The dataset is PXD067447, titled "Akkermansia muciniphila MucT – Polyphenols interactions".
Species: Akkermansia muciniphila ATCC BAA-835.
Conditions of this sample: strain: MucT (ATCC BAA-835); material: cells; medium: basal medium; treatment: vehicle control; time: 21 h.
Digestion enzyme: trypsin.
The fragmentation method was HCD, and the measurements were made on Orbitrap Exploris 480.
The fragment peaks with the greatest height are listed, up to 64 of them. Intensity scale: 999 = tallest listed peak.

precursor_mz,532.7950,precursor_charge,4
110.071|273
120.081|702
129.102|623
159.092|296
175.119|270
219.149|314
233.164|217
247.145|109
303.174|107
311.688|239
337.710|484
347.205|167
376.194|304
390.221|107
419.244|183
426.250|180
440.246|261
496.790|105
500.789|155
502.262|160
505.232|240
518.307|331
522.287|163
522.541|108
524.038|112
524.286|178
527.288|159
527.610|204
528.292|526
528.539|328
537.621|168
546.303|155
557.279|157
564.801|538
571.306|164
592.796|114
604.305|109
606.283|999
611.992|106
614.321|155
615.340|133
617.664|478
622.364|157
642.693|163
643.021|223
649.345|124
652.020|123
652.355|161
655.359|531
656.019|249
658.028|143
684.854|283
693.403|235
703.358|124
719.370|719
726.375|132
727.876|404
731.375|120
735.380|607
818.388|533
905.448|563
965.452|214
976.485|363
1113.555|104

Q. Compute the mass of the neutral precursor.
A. By the relation M = (m/z − 1.00728) × 4, M is 2127.151 Da.

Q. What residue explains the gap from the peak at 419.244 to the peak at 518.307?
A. The residue mass of valine (V) is 99.068, which matches the gap of 99.063.

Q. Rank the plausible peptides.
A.
1) FLREQGLRPQNDRVMLR (secure, 99%)

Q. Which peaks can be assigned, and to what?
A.
* 120.081 = immonium F
* 175.119 = y1
* 233.164 = a2
* 337.710 = y5²⁺
* 419.244 = y3
* 500.789 = b8²⁺
* 518.307 = y4
* 528.292 = y13³⁺
* 528.539 = prec-NH3⁴⁺
* 537.621 = b13³⁺
* 546.303 = b4
* 564.801 = y9²⁺
* 571.306 = y14³⁺
* 614.321 = b15³⁺
* 652.020 = b16³⁺
* 652.355 = b16³⁺ M+1
* 719.370 = b12-NH3²⁺
* 727.876 = b12²⁺
Probably mixed in: KTAIAHAWLTEGSGR, 3+, precursor 533.28. Ions: y4 376.194, y6 606.283, b6 622.364, b7 693.403, y8 905.448, y9 976.485